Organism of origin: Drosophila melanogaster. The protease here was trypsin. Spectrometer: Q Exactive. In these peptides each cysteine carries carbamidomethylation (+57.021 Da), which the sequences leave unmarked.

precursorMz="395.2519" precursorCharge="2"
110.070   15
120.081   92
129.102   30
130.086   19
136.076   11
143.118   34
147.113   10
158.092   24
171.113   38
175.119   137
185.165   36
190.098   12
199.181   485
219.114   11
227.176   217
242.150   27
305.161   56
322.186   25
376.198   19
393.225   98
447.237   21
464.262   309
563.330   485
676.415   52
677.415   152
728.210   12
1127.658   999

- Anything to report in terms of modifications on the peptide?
  No, none.

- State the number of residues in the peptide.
  A total of 7 residues.

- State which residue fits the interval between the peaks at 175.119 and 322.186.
  Difference 147.067, in line with phenylalanine (F) (residue mass 147.068).

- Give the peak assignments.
  175.119 y1, 322.186 y2, 393.225 y3, 464.262 y4, 563.330 y5, 676.415 y6, 227.176 b2, 158.092 y1-17, 305.161 y2-17, 376.198 y3-17, 447.237 y4-17, 199.181 a2, 143.118 internal-VA-28, 171.113 internal-VA, 219.114 internal-AF, 242.150 internal-VAA, 120.081 F immonium

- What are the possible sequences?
  LLVAAFR (confidence 99%)